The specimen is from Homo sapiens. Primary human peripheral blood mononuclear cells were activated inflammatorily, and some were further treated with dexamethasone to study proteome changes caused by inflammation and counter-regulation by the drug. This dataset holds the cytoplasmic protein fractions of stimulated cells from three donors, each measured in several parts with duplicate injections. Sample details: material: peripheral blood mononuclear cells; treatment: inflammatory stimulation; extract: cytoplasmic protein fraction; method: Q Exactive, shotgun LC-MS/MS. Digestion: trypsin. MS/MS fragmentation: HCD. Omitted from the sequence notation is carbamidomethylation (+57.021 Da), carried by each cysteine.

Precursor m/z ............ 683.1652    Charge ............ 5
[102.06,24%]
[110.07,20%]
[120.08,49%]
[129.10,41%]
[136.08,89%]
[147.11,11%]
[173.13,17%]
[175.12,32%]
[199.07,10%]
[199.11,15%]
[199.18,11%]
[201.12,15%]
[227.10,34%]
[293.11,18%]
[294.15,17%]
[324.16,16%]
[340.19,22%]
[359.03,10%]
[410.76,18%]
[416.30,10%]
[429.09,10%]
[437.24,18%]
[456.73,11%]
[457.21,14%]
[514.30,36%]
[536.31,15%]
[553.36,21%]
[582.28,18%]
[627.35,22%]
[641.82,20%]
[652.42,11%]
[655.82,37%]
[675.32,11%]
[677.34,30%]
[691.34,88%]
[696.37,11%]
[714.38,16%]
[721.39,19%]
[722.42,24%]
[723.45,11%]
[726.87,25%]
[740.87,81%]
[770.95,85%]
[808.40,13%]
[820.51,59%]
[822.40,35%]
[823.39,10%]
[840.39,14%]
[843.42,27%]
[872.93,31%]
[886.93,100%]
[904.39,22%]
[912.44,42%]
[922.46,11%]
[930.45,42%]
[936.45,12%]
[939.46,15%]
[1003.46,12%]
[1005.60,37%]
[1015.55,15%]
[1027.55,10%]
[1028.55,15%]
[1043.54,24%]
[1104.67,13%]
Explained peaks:
175.12,y1
416.30,y3
553.36,y4
652.42,y5
820.51,y7
410.76,y7^2
1005.60,y9
1104.67,y10
722.42,y13^2
770.95,y14^2
514.30,y14^3
582.28,b10^2
655.82,b11^2
691.34,b12^2
740.87,b13^2
822.40,b14^2
886.93,b15^2
936.45,b16^2
199.11,internal PE-CO
227.10,internal PE
293.11,internal YE
324.16,internal PPE
340.19,internal PEL
437.24,internal PPEL
102.06,imm E
110.07,imm H
120.08,imm F
136.08,imm Y
Peptide matches: {"RFGRDMETIGFAVYEVPPELVGQPAVHLKR": "99%"}
Formula: C155H243N43O42S
Calculated monoisotopic mass: 3410.7922 Da
Mass error: -0.7 ppm
Explained intensity: 61%
Backbone bonds with an ion: 15 of 29
Protein match: Calpain-1 catalytic subunit (CAPN1, P07384)
Organism: Homo sapiens
Precursor neutral mass: 3410.790 Da